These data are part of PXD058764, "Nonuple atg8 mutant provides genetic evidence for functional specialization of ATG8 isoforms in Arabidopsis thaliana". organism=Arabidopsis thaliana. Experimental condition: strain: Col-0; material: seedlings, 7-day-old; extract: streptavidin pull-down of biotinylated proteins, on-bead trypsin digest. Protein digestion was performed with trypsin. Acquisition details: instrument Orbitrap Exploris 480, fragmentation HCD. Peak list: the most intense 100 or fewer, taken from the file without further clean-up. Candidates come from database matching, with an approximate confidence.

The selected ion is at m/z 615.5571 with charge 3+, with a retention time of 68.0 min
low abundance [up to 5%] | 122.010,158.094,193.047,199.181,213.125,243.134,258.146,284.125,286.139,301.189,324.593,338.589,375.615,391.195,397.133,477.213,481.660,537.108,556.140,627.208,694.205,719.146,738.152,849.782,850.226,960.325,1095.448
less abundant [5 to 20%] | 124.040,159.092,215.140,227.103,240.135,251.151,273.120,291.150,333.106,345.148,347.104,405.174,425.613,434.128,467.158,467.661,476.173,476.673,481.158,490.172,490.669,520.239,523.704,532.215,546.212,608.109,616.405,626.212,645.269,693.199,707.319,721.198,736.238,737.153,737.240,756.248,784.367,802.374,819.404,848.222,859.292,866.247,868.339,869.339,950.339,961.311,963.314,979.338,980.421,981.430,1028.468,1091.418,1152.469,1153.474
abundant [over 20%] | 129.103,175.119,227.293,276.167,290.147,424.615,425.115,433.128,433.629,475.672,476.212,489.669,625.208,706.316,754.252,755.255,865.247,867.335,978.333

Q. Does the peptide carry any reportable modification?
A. Reportable modification: yes; methylthio (MMTS) blocking on C3, methylthio (MMTS) blocking on C4 and methylthio (MMTS) blocking on C11.

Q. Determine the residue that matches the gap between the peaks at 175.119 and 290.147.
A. Peak-to-peak difference 115.028; matches aspartate (D), residue mass 115.027.

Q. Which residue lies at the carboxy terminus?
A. It is arginine (R).

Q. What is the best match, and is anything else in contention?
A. KEC[Methylthio]C[Methylthio]HGDLLEC[Methylthio]ADDR
ID confidence: high, 99%
Not ruled out: nothing close

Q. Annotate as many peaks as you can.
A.
- 754.252: y6
- 433.128: b7++
- 290.147: y2
- 625.208: y5
- 424.615: b7-NH3++
- 175.119: y1
- 867.335: y7
- 489.669: b8++
- 433.629: b7++ iso1
- 755.255: y6 iso1
- 978.333: b8
- 865.247: b7
- 476.212: y4
- 425.115: b7-NH3++ iso1
- 626.212: y5 iso1
- 736.238: y6-H2O
- 868.339: y7 iso1
- 1152.469: y10
- 434.128: b7++ iso2
- 405.174: y3
- 490.172: b8++ iso1
- 425.613: b7-NH3++ iso2
- 979.338: b8 iso1
- 866.247: b7 iso1
- 1153.474: y10 iso1
- 291.150: y2 iso1
- 1091.418: b9
- 347.104: b5++
- 737.240: y6-H2O iso1
- 693.199: b5
- 481.158: b8-NH3++
- 645.269: y11++
- 848.222: b7-NH3
- 490.669: b8++ iso2
- 980.421: y8
- 950.339: a8
- 215.140: internal-LE-CO
- 273.120: y2-NH3
- 961.311: b8-NH3
- 546.212: b9++
- 981.430: y8 iso1
- 240.135: b2-H2O
- 869.339: y7 iso2
- 243.134: internal-LE
- 1095.448: y9
- 556.140: b4
- 694.205: b5 iso1
- 477.213: y4 iso1
- 258.146: b2
- 158.094: y1-NH3
- 375.615: b6++
- 849.782: y14-H2O++
- 286.139: internal-GDL
- 960.325: b8-H2O
- 338.589: b5-NH3++
- 481.660: b8-NH3++ iso1

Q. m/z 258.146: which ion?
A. m/z 258.146 corresponds to b2, i.e. the first 2 residues (KE), charge 1+.

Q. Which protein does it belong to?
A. Albumin (ALB, P02769, Bos taurus), residues 266 to 280.

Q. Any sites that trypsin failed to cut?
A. 1 left uncut: after K1.